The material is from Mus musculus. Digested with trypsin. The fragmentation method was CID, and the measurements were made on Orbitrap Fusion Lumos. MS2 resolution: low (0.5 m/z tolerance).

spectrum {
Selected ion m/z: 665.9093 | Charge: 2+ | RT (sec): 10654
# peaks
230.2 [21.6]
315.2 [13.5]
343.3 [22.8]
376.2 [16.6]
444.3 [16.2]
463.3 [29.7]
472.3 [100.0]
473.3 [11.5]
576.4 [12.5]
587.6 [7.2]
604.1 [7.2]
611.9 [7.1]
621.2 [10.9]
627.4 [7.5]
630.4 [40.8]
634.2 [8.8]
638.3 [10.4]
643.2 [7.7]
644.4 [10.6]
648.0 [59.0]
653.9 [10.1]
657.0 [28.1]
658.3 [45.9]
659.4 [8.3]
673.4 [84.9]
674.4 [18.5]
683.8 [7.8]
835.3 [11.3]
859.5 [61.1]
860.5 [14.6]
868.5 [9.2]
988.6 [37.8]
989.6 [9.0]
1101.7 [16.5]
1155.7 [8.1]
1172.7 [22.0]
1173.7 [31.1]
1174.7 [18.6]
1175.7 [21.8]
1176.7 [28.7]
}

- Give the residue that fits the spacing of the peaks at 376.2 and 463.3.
  A residue mass of 87.0, that of serine (S), matches the observed gap of 87.1.

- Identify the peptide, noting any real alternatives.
  1) (tmt)-LEWPLSK(tmt) (99%)

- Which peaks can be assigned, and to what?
  376.2 (y1+); 463.3 (y2+); 576.4 (y3+); 673.4 (y4+); 859.5 (y5+); 988.6 (y6+); 343.3 (b1+); 472.3 (b2+); 658.3 (b3+); 868.5 (b5+); 315.2 (a1+); 444.3 (a2+); 630.4 (a3+); 657.0 (prec-H2O++); 473.3 (b2+ isotope); 659.4 (b3+ isotope); 674.4 (y4+ isotope); 860.5 (y5+ isotope); 989.6 (y6+ isotope)